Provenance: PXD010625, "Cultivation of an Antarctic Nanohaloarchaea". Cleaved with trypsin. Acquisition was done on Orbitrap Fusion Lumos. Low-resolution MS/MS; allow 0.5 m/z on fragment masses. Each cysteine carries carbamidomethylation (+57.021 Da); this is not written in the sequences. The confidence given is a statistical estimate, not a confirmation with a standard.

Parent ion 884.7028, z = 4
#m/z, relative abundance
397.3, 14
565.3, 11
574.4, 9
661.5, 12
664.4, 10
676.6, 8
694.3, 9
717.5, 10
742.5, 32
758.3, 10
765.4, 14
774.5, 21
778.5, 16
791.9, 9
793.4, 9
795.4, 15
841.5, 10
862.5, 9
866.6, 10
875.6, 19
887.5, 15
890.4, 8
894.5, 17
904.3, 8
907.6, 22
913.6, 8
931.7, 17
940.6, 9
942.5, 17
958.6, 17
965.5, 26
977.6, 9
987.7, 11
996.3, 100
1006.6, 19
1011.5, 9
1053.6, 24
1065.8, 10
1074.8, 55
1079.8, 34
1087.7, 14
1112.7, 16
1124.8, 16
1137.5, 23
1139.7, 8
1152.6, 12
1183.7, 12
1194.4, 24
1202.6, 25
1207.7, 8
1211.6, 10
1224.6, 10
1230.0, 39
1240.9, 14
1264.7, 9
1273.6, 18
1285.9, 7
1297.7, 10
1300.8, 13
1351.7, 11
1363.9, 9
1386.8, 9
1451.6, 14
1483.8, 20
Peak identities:
mz,ion
565.3,y5
664.4,y6
765.4,y7
965.5,y9
1264.7,y12
931.7,b18^2
996.3,b19^2
1079.8,b21^2
758.3,b22^3
1194.4,b23^2
1230.0,b24^2
894.5,y8 or y17^2
958.6,y18^2 or b28^3
Hits:
  LAGADLSRVDLAPHGFQLEPALDALAETVSDDTK, probability 90%
Modified residues: none
Formula: C154H247N41O54
Explained intensity: 32%
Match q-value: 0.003
Neutral mass: 3534.782 Da
Residues the ladder does not order: L1-L18, P20-A21, A26-E27, S30-K34